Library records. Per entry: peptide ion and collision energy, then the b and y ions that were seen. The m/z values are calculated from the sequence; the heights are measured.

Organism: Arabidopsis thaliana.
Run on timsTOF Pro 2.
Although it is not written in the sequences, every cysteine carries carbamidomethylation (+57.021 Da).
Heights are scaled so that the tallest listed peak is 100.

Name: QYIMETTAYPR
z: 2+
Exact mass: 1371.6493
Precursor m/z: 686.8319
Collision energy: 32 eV
1081.5347=100.0 (y9)
292.1292=91.4 (b2)
665.2963=84.1 (b5)
837.4101=69.5 (y7)
435.2350=55.6 (y3)
607.3198=55.6 (y5)
968.4506=53.7 (y8)
708.3675=50.3 (y6)
405.2133=25.2 (b3)

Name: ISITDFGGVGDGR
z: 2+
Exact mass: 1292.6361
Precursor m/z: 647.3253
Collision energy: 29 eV
764.3686=100.0 (y8)
980.4432=72.5 (y10)
879.3955=63.3 (y9)
947.4833=57.5 (b10)
617.3002=49.2 (y7)
404.1888=36.7 (y4)
1093.5272=32.5 (y11)

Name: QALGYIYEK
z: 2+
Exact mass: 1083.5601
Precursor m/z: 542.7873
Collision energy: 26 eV
715.3661=100.0 (y5)
439.2187=92.1 (y3)
956.5088=89.2 (y8)
885.4716=82.4 (y7)
552.3028=81.4 (y4)
772.3876=78.4 (y6)